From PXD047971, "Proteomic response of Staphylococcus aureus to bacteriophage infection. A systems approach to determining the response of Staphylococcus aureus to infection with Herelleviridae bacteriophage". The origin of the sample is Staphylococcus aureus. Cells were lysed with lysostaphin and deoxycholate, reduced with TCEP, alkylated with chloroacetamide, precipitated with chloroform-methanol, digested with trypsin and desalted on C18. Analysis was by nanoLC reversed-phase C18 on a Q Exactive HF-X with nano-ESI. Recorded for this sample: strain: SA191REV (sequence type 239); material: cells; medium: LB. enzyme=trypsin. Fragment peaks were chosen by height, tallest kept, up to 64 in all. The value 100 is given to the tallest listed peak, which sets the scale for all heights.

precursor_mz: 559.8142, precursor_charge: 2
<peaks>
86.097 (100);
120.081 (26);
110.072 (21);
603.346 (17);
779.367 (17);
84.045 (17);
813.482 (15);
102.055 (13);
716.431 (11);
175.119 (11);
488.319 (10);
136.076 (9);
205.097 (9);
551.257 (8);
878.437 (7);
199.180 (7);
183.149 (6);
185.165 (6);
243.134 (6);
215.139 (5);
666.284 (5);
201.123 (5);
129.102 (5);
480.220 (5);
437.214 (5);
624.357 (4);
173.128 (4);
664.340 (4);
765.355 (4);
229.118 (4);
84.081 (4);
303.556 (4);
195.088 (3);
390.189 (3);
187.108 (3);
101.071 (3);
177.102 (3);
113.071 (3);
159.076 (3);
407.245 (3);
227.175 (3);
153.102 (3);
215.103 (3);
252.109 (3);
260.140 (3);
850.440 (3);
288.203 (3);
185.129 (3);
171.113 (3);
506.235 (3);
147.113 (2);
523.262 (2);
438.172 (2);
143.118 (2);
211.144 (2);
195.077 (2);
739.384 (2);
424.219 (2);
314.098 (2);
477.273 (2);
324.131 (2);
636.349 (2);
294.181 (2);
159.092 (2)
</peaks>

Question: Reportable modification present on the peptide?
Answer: Negative.

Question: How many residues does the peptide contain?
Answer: It has 10 residues.

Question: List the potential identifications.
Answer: FGTPLDSLLR - secure

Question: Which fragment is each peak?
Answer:
ion	m/z
immonium L/I	86.097
immonium F	120.081
int(GT)	159.076
int(SL-CO)	173.128
y(1)	175.119
a(2)	177.102
int(PL-CO)	183.149
int(LL-CO)	199.180
int(SL)	201.123
b(2)	205.097
int(PL)	211.144
int(LL)	227.175
int(LD)	229.118
y(2)	288.203
y(7) 2+	407.245
y(9)-H2O 2+	477.273
y(4)	488.319
y(5)	603.346
y(6)	716.431
y(7)	813.482

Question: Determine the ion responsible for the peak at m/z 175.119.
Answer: The peak at m/z 175.119 is the ion y(1), which here means the last residue (R), charge 1+.

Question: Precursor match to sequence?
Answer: Referenced to the computed m/z of 559.8139, the error is +0.6 ppm.

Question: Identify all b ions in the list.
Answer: b2.